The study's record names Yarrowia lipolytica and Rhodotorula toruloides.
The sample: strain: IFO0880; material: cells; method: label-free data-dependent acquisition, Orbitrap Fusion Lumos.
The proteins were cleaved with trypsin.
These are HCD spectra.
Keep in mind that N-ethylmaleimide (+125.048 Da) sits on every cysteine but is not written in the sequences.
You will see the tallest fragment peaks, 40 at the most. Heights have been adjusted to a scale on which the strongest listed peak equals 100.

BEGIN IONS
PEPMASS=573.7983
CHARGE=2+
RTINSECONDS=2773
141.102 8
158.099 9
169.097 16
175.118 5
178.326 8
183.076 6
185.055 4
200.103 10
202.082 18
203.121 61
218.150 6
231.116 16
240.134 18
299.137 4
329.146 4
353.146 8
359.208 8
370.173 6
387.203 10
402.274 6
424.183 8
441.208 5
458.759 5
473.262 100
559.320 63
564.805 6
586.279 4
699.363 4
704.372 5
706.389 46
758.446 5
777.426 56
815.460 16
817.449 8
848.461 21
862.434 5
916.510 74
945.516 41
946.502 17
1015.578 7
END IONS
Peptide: SNPAAFPSSLR (0.99)
PTMs: none; Formula: C50H79N15O16; Precursor mass error: -0.8 ppm; Share of listed intensity explained: 60%; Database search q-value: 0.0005; Stretches of unproven order: S1-N2, P7-L10
Fragment matches: 473.262 -> y9^2+, 559.320 -> y5, 777.426 -> y7, 706.389 -> y6, 945.516 -> y9, 848.461 -> y8, 202.082 -> b2, 240.134 -> internal PAA, 169.097 -> internal PA, 387.203 -> internal PAAF, 353.146 -> b4-NH3, 141.102 -> internal PA-CO, 424.183 -> b5-NH3, 370.173 -> b4, 175.118 -> y1, 441.208 -> b5, 299.137 -> b3, 185.055 -> b2-NH3
Another precursor seems to contribute: MVTGDQLAIAK/2 at m/z 573.81, with 218.150 -> y2, 231.116 -> b2, 402.274 -> y4, 758.446 -> y7, 815.460 -> y8, 916.510 -> y9, 1015.578 -> y10